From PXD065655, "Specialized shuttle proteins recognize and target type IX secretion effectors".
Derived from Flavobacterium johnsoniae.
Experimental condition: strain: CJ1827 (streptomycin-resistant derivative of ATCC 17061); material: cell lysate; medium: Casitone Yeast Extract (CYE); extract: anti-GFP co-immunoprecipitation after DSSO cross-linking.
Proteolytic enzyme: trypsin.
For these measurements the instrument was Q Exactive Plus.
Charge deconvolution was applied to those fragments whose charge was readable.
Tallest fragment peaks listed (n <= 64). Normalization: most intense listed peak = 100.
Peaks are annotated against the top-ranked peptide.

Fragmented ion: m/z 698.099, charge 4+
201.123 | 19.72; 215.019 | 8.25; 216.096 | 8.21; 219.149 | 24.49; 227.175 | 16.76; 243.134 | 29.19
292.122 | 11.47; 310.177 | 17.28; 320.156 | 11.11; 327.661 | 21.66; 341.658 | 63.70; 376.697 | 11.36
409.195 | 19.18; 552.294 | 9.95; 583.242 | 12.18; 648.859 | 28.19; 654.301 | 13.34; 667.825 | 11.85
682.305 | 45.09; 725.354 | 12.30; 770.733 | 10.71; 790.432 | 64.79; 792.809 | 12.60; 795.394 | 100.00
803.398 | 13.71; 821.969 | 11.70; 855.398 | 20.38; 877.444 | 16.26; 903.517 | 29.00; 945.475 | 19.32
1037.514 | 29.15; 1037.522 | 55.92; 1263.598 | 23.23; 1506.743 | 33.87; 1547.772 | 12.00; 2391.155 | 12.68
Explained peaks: no ion series assigned
Candidates, best first: unassigned
Neutral mass: 2788.367 Da